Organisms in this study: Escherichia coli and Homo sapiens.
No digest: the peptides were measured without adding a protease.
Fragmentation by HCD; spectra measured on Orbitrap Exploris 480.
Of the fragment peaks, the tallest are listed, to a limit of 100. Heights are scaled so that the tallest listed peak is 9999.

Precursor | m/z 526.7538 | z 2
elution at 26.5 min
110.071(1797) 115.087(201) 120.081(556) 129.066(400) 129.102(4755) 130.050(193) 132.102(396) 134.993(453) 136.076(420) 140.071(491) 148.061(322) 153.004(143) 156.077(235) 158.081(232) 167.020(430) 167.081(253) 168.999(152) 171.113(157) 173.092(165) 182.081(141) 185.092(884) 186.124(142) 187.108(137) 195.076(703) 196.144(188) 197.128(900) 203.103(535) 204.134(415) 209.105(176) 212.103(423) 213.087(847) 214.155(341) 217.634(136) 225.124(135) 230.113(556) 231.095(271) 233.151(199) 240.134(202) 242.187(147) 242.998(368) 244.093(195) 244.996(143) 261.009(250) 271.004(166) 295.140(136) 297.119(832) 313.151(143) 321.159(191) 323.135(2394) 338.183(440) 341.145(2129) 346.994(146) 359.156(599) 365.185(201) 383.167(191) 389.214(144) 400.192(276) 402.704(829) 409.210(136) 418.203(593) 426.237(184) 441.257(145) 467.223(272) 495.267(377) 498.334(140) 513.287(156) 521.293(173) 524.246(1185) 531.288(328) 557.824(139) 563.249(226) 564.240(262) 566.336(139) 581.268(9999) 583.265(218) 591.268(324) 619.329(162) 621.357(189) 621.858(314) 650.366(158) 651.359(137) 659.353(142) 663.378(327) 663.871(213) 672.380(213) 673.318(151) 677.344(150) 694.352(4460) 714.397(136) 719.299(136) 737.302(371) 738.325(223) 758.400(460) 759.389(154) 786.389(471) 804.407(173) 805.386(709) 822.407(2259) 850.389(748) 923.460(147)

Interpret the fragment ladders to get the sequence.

Precursor (2+) at m/z 526.7538: neutral mass 1051.493 Da.

y series, reading in from the C-terminus, initial value water plus a proton (19.018):
y1 182.081: +163.063 = Y
y2 338.183: +156.102 = R
y3 467.223: +129.040 = E
y4 524.246: +57.023 = G
y5 581.268: +57.022 = G
y6 694.352: +113.084 = L/I
y7 822.407: +128.055 = Q
y8 923.460: +101.053 = T
Step from the final y ion to the whole peptide (MH+): 129.04 = E

Take a proton (1.007) as the start and read the b series from the N-terminus:
b2 231.095: +230.088 = a gap (could be E + T, in either order)
b3 359.156: +128.061 = Q

The peptide matched here is ETQIGGERY; its mass is calculated as 1051.493 Da. The masses do not tell L from I, so that choice is not read from the ladders.

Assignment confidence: 0.99
Interpreted peaks: y1 +Y at 182.081, y2 +R at 338.183, y3 +E at 467.223, y4 +G at 524.246, y5 +G at 581.268, y6 +I at 694.352, y7 +Q at 822.407, y8 +T at 923.460, b2 +ET at 231.095, b3 +Q at 359.156, y2-NH3 at 321.159, y5-NH3 at 564.240, y7-H2O at 804.407, y7-NH3 at 805.386, y7-H2O++ at 402.704, b2-H2O at 213.087, b3-H2O at 341.145, a2 at 203.103, int IG at 171.113, int TQ-H2O at 212.103, int TQ at 230.113, int GGE at 244.093, int GGER at 400.192, imm(Y) at 136.076